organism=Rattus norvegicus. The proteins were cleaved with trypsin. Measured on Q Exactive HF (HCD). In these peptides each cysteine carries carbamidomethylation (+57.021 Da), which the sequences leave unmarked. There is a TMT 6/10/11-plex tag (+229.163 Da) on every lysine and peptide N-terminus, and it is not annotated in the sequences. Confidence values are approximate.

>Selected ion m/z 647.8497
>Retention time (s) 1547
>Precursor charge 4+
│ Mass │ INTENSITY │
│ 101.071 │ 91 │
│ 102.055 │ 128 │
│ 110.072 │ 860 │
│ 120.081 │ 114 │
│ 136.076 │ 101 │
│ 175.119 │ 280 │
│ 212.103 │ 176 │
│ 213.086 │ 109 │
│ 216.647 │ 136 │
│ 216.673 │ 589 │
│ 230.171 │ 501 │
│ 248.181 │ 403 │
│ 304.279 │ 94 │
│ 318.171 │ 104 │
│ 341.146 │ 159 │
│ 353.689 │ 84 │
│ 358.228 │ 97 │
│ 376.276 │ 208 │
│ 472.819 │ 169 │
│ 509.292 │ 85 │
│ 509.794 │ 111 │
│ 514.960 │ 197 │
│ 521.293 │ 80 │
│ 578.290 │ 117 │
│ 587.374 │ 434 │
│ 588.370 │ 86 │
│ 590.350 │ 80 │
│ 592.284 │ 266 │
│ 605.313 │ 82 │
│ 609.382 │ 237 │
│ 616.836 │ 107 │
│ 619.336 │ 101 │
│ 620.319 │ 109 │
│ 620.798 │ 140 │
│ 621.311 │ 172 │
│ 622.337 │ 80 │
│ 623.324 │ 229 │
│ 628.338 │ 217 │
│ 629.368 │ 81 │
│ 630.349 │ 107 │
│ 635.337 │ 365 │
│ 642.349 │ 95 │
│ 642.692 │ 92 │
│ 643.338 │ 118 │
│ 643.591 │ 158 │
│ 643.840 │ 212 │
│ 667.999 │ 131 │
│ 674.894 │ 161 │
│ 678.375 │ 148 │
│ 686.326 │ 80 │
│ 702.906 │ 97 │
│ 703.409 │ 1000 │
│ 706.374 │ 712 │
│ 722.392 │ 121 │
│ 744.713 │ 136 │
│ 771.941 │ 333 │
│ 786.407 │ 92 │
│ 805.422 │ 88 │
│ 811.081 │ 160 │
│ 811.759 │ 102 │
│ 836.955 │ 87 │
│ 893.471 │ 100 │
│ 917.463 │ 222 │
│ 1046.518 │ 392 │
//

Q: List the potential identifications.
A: QYNAPNEHGMCIKPNK
Match probability: 0.99

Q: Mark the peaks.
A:
703.409  y8^2
110.072  imm. H
706.374  b4
230.171  intact tag
587.374  y3
1046.518  b7
635.337  b3
771.941  y9^2
592.284  b8^2
609.382  y6^2
917.463  b6
628.338  y12^3
643.840  precursor-NH3^4 iso1
376.276  y1
514.960  y9^3
212.103  internal PN
472.819  y4^2
674.894  y7^2
341.146  internal PNE
643.591  precursor-NH3^4
678.375  a4
620.798  b9^2
667.999  b13^3
102.055  imm. E
643.338  precursor-H2O^4
136.076  imm. Y
893.471  y11^2
358.228  b1
786.407  b5-NH3
101.071  imm. Q
686.326  b10^2
521.293  b2